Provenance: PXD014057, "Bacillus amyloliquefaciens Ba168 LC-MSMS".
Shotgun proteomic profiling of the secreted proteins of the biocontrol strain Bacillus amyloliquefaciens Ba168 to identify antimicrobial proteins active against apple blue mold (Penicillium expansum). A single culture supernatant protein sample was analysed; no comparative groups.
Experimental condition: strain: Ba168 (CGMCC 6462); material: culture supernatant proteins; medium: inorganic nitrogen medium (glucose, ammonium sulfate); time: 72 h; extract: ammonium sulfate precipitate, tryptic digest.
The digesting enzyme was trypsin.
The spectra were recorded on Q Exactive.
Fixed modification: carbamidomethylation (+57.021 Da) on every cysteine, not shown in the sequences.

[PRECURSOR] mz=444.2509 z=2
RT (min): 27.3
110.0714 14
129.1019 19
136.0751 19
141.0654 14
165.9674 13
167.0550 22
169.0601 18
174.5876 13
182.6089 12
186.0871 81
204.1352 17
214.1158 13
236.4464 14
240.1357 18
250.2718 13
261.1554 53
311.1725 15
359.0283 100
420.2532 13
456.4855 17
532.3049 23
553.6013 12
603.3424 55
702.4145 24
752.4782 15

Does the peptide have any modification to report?
No reportable modification.

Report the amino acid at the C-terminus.
K, that is, lysine.

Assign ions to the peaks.
129.1019: y1-H2O, 169.0601: b2-NH3, 186.0871: b2, 204.1352: y2, 261.1554: y3, 532.3049: y6, 603.3424: y7, 702.4145: y8

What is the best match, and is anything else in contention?
1. ANVASALGGK | 0.99

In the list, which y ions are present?
y2, y3, y6, y7 and y8.

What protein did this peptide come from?
XynD protein (xynD, Q70K01), residues 437 to 446 (not unique: other genes encoding it, 1).

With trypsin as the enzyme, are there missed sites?
Missed sites: 0.

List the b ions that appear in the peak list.
b2.